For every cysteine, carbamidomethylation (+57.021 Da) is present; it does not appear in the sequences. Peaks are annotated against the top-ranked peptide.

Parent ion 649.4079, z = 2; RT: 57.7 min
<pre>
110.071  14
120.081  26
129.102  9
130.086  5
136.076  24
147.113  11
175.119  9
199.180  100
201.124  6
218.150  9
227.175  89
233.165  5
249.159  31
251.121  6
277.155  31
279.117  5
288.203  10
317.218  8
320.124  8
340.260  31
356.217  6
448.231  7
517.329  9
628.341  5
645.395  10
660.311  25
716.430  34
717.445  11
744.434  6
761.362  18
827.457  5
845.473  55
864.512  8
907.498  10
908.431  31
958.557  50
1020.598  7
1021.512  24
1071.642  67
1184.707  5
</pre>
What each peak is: {"y1+": 147.113, "y2+": 218.150, "y3+": 317.218, "y5+": 517.329, "y6+": 645.395, "y7+": 716.430, "y8+": 845.473, "y9+": 958.557, "y10+": 1071.642, "b2+": 227.175, "b3+": 340.260, "y1-H2O+": 129.102, "y1-NH3+": 130.086, "y2-NH3+": 201.124, "y8-H2O+": 827.457, "a2+": 199.180, "int. LLE": 356.217}
Candidate sequences:
1. IILLEAQSLVAK | high, 99%
Precursor error: -0.3 ppm; Bonds covered: 9 of 11; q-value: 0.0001; Precursor neutral mass: 1296.801 Da; Order taken from the database: S8-L9

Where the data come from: The analysed material came from Scophthalmus maximus. Conditions of this sample: material: liver lipid droplets; time: 48 hours post-injection; treatment: PBS injection (control). Proteolysis: trypsin. Fragmentation was carried out by HCD, with Q Exactive HF as the instrument.